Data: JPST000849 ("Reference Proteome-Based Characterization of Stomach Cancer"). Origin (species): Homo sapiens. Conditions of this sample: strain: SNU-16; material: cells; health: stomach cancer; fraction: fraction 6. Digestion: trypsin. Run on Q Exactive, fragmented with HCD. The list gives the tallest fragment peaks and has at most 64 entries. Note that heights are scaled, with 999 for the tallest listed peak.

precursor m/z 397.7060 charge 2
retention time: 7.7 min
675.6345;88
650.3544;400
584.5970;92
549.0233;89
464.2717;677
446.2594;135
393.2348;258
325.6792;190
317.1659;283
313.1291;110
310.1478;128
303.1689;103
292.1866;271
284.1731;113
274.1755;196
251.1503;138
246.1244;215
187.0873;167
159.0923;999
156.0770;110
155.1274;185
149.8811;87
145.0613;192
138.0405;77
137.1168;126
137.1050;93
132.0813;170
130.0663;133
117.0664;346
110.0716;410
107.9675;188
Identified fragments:
155.1274  y1
292.1866  y2
393.2348  y3
464.2717  y4
650.3544  y5
325.6792  y5²⁺
145.0613  b2
137.1168  y1-H2O
274.1755  y2-H2O
446.2594  y4-H2O
317.1659  y5-NH3²⁺
313.1291  b3-H2O
117.0664  a2
110.0716  immonium H
159.0923  immonium W
Potential peptides: {"GSWATHK(+8.01)": "high, 99%"}
Mods: a heavy SILAC label on K7 | Chemical formula: C29[13C]6H51N9[15N]2O10 | Calculated mass: 793.3962 Da | Precursor error: +1.5 ppm | Share of listed intensity explained: 71% | Precursor neutral mass: 793.397 Da | Order not shown by the fragments: G1-S2